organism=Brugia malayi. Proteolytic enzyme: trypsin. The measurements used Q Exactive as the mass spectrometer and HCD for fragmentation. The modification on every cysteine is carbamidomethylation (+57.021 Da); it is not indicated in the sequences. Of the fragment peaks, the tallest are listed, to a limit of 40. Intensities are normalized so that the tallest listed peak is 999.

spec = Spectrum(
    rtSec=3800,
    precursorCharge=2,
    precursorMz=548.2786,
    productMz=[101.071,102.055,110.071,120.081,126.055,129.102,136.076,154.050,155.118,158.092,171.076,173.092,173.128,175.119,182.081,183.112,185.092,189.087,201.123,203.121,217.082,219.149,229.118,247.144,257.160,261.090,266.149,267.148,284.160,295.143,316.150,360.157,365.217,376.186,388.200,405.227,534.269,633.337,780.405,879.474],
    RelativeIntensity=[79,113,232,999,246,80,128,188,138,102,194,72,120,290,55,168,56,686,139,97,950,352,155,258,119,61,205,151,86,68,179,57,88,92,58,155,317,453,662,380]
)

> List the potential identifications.
1. SEVFVEMVR, 99%

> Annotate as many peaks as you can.
102.055 = Imm-E | 120.081 = Imm-F | 158.092 = y1-NH3 | 175.119 = y1 | 189.087 = a2 | 201.123 = internal EV-CO | 217.082 = b2 | 219.149 = internal VF-CO | 229.118 = internal EV | 247.144 = internal VF | 257.160 = y2-NH3 | 261.090 = internal EM | 316.150 = b3 | 360.157 = internal VEM | 376.186 = internal EVF | 388.200 = y3-NH3 | 405.227 = y3 | 534.269 = y4 | 633.337 = y5 | 780.405 = y6 | 879.474 = y7

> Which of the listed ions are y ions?
y1, y3, y4, y5, y6 and y7.